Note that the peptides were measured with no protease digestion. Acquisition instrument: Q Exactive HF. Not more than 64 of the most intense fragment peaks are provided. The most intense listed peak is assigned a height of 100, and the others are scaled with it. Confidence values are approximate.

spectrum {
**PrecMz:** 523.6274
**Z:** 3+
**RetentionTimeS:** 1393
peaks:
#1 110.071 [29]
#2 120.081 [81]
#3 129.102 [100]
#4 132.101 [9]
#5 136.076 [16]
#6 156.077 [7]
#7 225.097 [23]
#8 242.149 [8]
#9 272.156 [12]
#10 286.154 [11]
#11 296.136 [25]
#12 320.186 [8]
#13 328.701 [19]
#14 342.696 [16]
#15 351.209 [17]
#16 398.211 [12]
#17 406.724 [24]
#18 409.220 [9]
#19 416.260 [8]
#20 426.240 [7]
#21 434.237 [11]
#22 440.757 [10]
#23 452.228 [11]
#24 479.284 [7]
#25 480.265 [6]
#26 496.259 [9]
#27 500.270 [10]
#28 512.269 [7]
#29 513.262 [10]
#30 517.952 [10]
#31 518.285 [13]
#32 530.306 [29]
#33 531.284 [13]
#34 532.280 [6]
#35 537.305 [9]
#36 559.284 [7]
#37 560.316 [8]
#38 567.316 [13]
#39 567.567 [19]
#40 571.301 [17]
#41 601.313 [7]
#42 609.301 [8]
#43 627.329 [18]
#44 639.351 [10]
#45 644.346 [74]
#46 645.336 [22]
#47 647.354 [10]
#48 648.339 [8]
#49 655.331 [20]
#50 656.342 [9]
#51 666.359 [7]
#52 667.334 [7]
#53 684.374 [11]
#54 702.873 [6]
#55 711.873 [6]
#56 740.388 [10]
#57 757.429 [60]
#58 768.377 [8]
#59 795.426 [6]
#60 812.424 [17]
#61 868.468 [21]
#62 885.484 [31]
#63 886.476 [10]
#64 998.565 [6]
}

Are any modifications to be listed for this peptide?
No reportable modification.

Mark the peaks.
- 132.10: y1+
- 416.26: y3+
- 530.31: y4+
- 644.35: y5+
- 757.43: y6+
- 885.48: y7+
- 998.57: y8+
- 647.35: y11++
- 500.27: b4+
- 571.30: b5+
- 286.15: b5++
- 684.37: b6+
- 342.70: b6++
- 406.72: b7++
- 242.15: y2-H2O+
- 627.33: y5-NH3+
- 868.47: y7-NH3+
- 795.43: b7-NH3+
- 398.21: b7-NH3++
- 517.95: prec-NH3+++
- 225.10: internal-SH
- 296.14: internal-SHA
- 409.22: internal-SHAL
- 110.07: immonium H
- 120.08: immonium F
- 518.29: prec-NH3+++ 13C

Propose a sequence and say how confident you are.
FKSHALQLNNRQI
Estimated confidence: firm, 99%
Also possible: none found

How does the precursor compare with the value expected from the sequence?
Compared with the calculated m/z (523.6267), the error amounts to +1.3 ppm.

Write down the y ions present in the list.
y1, y3, y4, y5, y6, y7, y8 and y11.

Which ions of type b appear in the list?
b4, b5, b6 and b7.

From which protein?
Complement C4-A (C4A, P0C0L4), residues 1339 to 1351; the same sequence is also encoded elsewhere (other genes: 1).